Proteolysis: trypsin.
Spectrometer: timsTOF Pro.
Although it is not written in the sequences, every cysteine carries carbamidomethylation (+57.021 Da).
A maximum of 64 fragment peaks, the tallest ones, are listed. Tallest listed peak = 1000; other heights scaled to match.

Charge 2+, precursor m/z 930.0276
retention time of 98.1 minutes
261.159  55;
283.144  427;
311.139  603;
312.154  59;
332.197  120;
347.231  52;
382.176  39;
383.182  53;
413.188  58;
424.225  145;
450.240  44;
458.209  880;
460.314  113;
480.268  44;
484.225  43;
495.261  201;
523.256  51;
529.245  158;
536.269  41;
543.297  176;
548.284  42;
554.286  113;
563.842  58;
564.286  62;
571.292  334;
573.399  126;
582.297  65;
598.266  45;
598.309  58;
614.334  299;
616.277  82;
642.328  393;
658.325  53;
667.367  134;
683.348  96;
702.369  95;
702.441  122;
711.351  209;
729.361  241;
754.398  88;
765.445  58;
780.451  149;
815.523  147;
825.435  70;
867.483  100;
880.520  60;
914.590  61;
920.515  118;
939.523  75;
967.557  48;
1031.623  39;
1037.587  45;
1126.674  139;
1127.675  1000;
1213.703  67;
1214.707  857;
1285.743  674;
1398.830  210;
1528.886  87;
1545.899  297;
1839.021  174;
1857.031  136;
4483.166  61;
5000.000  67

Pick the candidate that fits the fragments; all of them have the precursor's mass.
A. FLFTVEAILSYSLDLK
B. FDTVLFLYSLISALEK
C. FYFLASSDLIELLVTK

C
Matched b and y ions per candidate: 2 for A, 0 for B and 10 for C.

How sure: strong
Ions assigned: 283.14 [a2]; 311.14 [b2]; 332.20 [internal-FLA]; 347.23 [y3]; 424.23 [internal-YFL]; 458.21 [b3]; 460.31 [y4]; 495.26 [internal-YFLA]; 543.30 [a4]; 571.29 [b4]; 573.40 [y5]; 614.33 [a5]; 642.33 [b5]; 702.44 [y6]; 711.35 [b6-H2O]; 729.36 [b6]; 815.52 [y7]